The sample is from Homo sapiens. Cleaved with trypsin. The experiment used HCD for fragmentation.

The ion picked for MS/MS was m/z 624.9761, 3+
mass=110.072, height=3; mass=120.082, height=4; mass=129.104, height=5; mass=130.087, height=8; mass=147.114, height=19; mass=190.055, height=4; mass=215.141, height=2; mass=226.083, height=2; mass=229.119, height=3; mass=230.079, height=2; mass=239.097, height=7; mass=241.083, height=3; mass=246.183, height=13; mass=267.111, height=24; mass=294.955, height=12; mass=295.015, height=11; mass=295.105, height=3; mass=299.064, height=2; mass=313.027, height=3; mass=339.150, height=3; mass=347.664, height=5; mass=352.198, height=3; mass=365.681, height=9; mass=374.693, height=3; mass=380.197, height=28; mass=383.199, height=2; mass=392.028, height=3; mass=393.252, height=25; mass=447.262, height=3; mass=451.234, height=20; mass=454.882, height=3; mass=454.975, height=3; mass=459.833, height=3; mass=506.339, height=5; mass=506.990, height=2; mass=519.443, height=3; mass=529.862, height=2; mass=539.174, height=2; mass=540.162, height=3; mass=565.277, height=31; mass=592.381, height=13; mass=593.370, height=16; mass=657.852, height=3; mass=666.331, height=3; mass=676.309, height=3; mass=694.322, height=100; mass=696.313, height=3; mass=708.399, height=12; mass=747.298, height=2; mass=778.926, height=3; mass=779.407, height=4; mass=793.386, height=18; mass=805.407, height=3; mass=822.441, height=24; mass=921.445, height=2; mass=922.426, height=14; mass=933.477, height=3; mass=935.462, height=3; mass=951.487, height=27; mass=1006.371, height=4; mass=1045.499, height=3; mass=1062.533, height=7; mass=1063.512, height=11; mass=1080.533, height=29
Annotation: 147.114 -> y(1) +K, 246.183 -> y(2) +V, 393.252 -> y(3) +F, 506.339 -> y(4) +I, 593.370 -> y(5) +S, 708.399 -> y(6) +D, 822.441 -> y(7) +N, 951.487 -> y(8) +E, 1080.533 -> y(9) +E, 267.111 -> b(2) +(ac)-SH, 380.197 -> b(3) +I, 451.234 -> b(4) +A, 565.277 -> b(5) +N, 694.322 -> b(6) +E, 347.664 -> b(6)^2, 793.386 -> b(7) +V, 922.426 -> b(8) +E, 129.104 -> y(1)-H2O, 130.087 -> y(1)-NH3, 933.477 -> y(8)-H2O, 1063.512 -> y(9)-NH3, 676.309 -> b(6)-H2O, 339.150 -> b(6)-NH3^2, 352.198 -> a(3), 666.331 -> a(6), 229.119 -> internal-EV, 230.079 -> internal-ND, 447.262 -> internal-SIFV, 110.072 -> immonium H, 120.082 -> immonium F
Top candidate: (ac)-SHIANEVEENDSIFVK, 0.99
Mods: acetylation on the N-terminus | Molecular formula: C81H125N21O30 | Calculated monoisotopic mass: 1871.8901 Da | Error: +8.7 ppm | Protein match: Fanconi anemia group D2 protein (FANCD2, Q9BXW9) | Residues: 35-50 | Protein's organism: Homo sapiens | Precursor neutral mass: 1871.906 Da